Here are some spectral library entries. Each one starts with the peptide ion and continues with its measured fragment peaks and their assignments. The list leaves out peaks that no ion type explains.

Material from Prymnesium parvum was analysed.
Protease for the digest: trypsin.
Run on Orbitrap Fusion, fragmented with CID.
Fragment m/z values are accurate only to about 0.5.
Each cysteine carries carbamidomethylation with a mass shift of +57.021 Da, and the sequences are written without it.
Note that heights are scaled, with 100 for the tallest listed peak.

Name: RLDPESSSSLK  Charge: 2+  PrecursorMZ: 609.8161
[1072.6, 13] "b(10)";
[959.4, 9] "b(9)";
[949.4, 3] "y(9)";
[941.4, 6] "b(9)-H2O";
[872.4, 4] "b(8)";
[834.4, 91] "y(8)";
[785.4, 4] "b(7)";
[600.8, 29] "precursor-H2O 2+";
[591.2, 8] "y(6)-NH3";
[583.3, 2] "a(5)";
[385.2, 100] "b(3)";
[367.1, 3] "b(3)-H2O";
[347.3, 4] "y(3)";
[270.1, 3] "b(2)";
[260.1, 3] "y(2)"
Probability correct: 0.99

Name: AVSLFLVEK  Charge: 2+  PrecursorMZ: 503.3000
[859.6, 6] "b(8)";
[835.5, 100] "y(7)";
[748.6, 5] "y(6)";
[635.3, 22] "y(5)";
[631.4, 5] "b(6)";
[494.3, 56] "precursor-H2O 2+";
[488.2, 8] "y(4)";
[418.3, 5] "y(7) 2+";
[375.2, 3] "y(3)";
[371.1, 5] "b(4)";
[353.3, 11] "b(4)-H2O";
[343.2, 14] "a(4)";
[171.1, 21] "b(2)";
[143.1, 5] "a(2)"
Probability correct: 0.99

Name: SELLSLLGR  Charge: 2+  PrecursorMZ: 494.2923
[771.5, 62] "y(7)";
[757.5, 16] "b(7) isotope";
[756.5, 31] "b(7)";
[738.5, 7] "b(7)-H2O";
[659.4, 19] "y(6) isotope";
[658.5, 44] "y(6)";
[644.3, 6] "b(6) isotope";
[643.4, 21] "b(6)";
[626.3, 5] "b(6)-H2O isotope";
[625.4, 12] "b(6)-H2O";
[546.4, 32] "y(5) isotope";
[545.3, 100] "y(5)";
[530.3, 19] "b(5)";
[512.4, 4] "b(5)-H2O";
[485.3, 26] "precursor-H2O 2+";
[459.3, 5] "y(4) isotope";
[458.3, 26] "y(4)";
[444.2, 16] "b(4) isotope";
[443.2, 65] "b(4)";
[425.3, 4] "b(4)-H2O";
[415.3, 9] "a(4)";
[386.2, 10] "y(7) 2+";
[345.2, 47] "y(3)";
[330.2, 59] "b(3)";
[232.1, 55] "y(2)";
[217.1, 51] "b(2)";
[215.1, 6] "y(2)-NH3";
[189.1, 18] "a(2)";
[175.2, 6] "y(1)"
Probability correct: 0.99